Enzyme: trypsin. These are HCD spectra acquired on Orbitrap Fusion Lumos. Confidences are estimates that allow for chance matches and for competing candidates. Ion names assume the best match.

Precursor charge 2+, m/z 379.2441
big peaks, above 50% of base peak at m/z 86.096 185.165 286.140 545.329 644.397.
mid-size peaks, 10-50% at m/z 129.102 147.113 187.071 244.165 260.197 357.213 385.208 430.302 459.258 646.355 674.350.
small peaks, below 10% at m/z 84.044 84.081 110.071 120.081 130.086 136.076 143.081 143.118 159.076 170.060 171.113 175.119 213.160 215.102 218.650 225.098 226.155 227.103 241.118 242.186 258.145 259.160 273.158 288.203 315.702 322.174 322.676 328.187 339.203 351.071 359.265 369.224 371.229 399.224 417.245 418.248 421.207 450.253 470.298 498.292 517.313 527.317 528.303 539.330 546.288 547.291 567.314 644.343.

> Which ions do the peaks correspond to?
- 84.081: K-NH3 immonium
- 86.096: L/I immonium
- 129.102: y1-H2O
- 130.086: y1-NH3
- 143.118: AV-CO internal
- 147.113: y1
- 159.076: DA-CO internal
- 171.113: AV internal
- 185.165: a2
- 187.071: DA internal
- 213.160: b2
- 215.102: VD internal
- 242.186: y2-H2O
- 260.197: y2
- 286.140: VDA internal
- 328.187: b3
- 359.265: y3
- 371.229: a4
- 385.208: VDAV internal
- 399.224: b4
- 430.302: y4
- 470.298: a5
- 498.292: b5
- 527.317: y5-H2O
- 528.303: y5-NH3
- 545.329: y5
- 644.397: y6

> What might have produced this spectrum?
1. IVDAVIK	99%